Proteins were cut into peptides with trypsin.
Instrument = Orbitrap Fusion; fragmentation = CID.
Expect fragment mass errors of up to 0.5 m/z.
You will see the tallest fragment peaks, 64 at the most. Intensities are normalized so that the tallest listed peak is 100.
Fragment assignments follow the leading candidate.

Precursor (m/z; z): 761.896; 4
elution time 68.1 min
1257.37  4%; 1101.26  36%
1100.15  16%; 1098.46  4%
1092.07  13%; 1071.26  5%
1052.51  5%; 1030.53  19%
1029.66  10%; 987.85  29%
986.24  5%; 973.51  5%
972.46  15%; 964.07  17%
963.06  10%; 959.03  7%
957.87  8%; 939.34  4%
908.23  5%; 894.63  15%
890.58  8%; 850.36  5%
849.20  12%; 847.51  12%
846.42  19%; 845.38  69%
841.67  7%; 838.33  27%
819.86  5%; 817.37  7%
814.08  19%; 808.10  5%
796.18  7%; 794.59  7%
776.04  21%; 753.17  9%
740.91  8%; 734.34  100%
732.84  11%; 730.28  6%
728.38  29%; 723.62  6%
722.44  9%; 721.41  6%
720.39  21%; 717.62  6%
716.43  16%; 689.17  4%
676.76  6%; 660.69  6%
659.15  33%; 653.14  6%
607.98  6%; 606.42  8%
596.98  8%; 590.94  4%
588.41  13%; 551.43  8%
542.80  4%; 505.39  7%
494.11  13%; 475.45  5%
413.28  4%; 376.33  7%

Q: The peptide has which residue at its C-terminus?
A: Lysine (K).

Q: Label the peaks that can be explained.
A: {"y1": 376.33, "y2": 505.39, "y3": 606.42, "y4": 720.39, "y5": 849.20, "y7++": 551.43, "y9++": 794.59, "y11++": 894.63, "y13++": 987.85, "y15+++": 734.34, "b4": 588.41, "b5": 659.15, "b6": 716.43, "b7": 845.38, "b11": 1257.37, "b14++": 908.23, "b15++": 972.46, "b16++": 1030.53, "b17++": 1098.46, "b17+++": 732.84, "b18+++": 776.04, "b21+++": 890.58, "b6 iso1": 717.62, "y4 iso1": 721.41, "b7 iso1": 846.42, "y5 iso1": 850.36}

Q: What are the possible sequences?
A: (+229.16)-TSGLAGEPEGELSK(+229.16)EDHENTEK(+229.16)
Confidence: confident
Alternatives: none

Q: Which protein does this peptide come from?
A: Transport and Golgi organization protein 1 homolog (MIA3, Q5JRA6), residues 864 to 885.

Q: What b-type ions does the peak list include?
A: b4, b5, b6, b7, b11, b14, b15, b16, b17, b18 and b21.

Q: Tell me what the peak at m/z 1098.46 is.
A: m/z 1098.46 represents b17++, namely the first 17 residues (TSGLAGEPEGELSKEDH), charge 2+.

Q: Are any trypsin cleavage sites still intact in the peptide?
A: Yes, 1; the enzyme did not cut after K14.